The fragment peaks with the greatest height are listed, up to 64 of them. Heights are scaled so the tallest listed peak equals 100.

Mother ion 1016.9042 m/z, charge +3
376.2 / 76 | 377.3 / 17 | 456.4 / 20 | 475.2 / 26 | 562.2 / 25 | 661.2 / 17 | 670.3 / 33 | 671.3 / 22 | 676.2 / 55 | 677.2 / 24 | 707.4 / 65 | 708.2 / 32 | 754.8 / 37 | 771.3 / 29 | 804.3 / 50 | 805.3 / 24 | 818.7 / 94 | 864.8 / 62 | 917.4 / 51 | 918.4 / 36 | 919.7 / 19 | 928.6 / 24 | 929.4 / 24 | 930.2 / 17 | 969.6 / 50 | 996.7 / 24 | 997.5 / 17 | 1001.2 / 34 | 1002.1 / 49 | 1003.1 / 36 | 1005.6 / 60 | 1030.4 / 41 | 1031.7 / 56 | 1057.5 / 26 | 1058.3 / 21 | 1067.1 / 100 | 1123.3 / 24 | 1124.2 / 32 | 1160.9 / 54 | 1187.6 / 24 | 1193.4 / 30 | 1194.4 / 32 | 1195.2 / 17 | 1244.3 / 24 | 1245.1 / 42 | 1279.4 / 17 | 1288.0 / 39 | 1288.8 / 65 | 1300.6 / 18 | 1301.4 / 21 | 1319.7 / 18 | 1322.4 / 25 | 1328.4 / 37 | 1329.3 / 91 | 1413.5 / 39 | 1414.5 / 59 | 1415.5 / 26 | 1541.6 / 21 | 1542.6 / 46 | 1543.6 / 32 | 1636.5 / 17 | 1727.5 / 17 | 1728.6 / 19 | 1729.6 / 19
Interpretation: [TMT6plex]-IITITGTQDQIQN[Deamidated]AQYLLQNSVK[TMT6plex] - 75%; [TMT6plex]-IITITGTQDQIQ[Deamidated]NAQYLLQNSVK[TMT6plex] - 10%; [TMT6plex]-IITITGTQDQIQNAQ[Deamidated]YLLQNSVK[TMT6plex] - 5%
Species: Mus musculus
Fragment assignments under the best match: 1067.1 (b17^2); 818.7 (y12^2); 376.2 (y1); 707.4 (b11^2); 864.8 (b14^2); 676.2 (y4); 917.4 (y6); 804.3 (y5); 1030.4 (y7); 1413.5 (b11); 1288.0 (b21^2 or y21-18^2); 754.8 (y11^2); 918.4 (y6 M+1); 670.3 (b4); 1193.4 (y8); 771.3 (b5 or b12^2); 1057.5 (b8); 475.2 (y2); 562.2 (y3); 1187.6 (b19^2); 805.3 (y5 M+1); 1123.3 (b18^2); 928.6 (b15^2); 677.2 (y4 M+1); 996.7 (y15^2); 1244.3 (b20^2); 929.4 (b7); 1541.6 (b12); 1058.3 (b8 M+1); 1728.6 (b14 M+1); 1300.6 (b10); 377.3 (y1 M+1); 930.2 (b7 M+1); 1727.5 (b14); 661.2 (y9^2)

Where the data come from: Source organism: Mus musculus. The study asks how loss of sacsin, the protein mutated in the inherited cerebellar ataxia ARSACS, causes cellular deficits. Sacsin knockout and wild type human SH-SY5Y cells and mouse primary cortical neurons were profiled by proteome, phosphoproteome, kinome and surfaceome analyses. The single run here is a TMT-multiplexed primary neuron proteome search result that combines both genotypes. The digestion used trypsin. Spectra were acquired by CID fragmentation. MS2 resolution: low (0.5 m/z tolerance).